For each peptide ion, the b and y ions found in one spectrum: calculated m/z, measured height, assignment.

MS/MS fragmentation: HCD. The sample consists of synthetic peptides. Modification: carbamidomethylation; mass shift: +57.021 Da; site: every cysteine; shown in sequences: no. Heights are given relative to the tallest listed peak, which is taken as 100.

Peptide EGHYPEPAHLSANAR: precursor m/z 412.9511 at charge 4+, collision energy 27
175.1190(11) = y1
246.1561(14) = y2
292.6268(3) = b5++
312.8385(9) = y9+++
324.1302(14) = b3
360.1990(15) = y3
384.7092(67) = y7++
420.2278(22) = y8++
431.2361(13) = y4
441.1931(48) = b8++
468.7541(100) = y9++
487.1936(8) = b4
507.2515(5) = y14+++
518.2681(70) = y5
581.8018(5) = y11++
584.2463(4) = b5
631.3522(48) = y6
768.4111(14) = y7
839.4482(7) = y8

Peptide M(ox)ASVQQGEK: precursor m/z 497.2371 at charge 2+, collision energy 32
147.1128(40) = y1
219.0798(66) = b2
306.1118(6) = b3
333.1768(24) = y3
461.2354(22) = y4
589.2940(27) = y5
688.3624(35) = y6
775.3945(100) = y7
846.4316(40) = y8

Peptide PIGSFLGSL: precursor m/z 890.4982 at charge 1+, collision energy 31
211.1441(45) = b2
268.1656(77) = b3
355.1976(100) = b4
502.2660(88) = b5
615.3501(37) = b6
759.4036(36) = b8

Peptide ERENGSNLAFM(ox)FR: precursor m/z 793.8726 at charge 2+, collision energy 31
175.1190(70) = y1
286.1510(20) = b2
322.1874(9) = y2
415.1936(9) = b3
450.7121(11) = b8++
501.2473(9) = y8++
616.2912(11) = y4
687.3283(15) = y5
729.3513(100) = y12++
787.3329(11) = b7
900.4170(22) = b8
971.4541(36) = b9
1118.5225(29) = b10
1301.5942(12) = y11

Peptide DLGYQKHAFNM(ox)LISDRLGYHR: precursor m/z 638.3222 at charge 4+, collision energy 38
175.1190(100) = y1
229.1183(46) = b2
286.1397(24) = b3
312.1779(7) = y2
353.1819(4) = b6++
401.2275(44) = y6++
421.7114(10) = b7++
457.2299(4) = b8++
458.7410(4) = y7++
502.2570(23) = y8++
532.2626(11) = y4
558.7991(42) = y9++
615.3411(41) = y10++
615.9774(13) = y15+++
645.3467(14) = y5
688.8588(10) = y11++
701.3619(5) = y17+++
705.3566(14) = b6
745.8802(9) = y12++
774.7235(14) = y19+++
801.4478(11) = y6
812.4182(5) = y20+++
819.4145(13) = y13++
854.9330(22) = y14++
923.4625(21) = y15++
987.5099(11) = y16++

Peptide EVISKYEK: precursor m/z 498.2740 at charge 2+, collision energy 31
147.1128(21) = y1
229.1183(30) = b2
276.1554(9) = y2
327.6765(6) = y5++
384.2185(26) = y6++
433.7527(5) = y7++
439.2187(40) = y3
567.3137(18) = y4
654.3457(100) = y5
767.4298(94) = y6
849.4352(5) = b7
866.4982(3) = y7

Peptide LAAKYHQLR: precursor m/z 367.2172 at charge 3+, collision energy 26
175.1190(8) = y1
185.1284(10) = b2
277.1639(6) = y4++
288.2030(6) = y2
358.6956(11) = y5++
416.2616(17) = y3
422.7430(30) = y6++
458.2616(61) = y7++
493.7802(100) = y8++
553.3205(42) = y4
716.3839(59) = y5
812.4413(2) = b7
844.4788(6) = y6

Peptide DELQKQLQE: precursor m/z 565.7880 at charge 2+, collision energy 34
148.0604(25) = y1
245.0768(100) = b2
276.1190(14) = y2
358.1609(16) = b3
371.6901(4) = b6++
389.2031(3) = y3
428.2322(1) = b7++
443.7533(3) = y7++
486.2195(8) = b4
517.2617(3) = y4
614.3144(5) = b5
645.3566(19) = y5
742.3730(17) = b6
773.4152(9) = y6
855.4570(10) = b7
886.4993(5) = y7

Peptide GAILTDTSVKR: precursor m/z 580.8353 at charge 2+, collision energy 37
129.0659(5) = b2
175.1190(30) = y1
242.1499(65) = b3
295.6847(3) = y5++
303.2139(5) = y2
353.1981(3) = y6++
355.2340(3) = b4
402.2823(4) = y3
403.7220(12) = y7++
456.2816(1) = b5
460.2640(10) = y8++
489.3144(11) = y4
516.8060(2) = y9++
590.3621(61) = y5
705.3890(40) = y6
806.4366(100) = y7
919.5208(54) = y8
1032.6047(4) = y9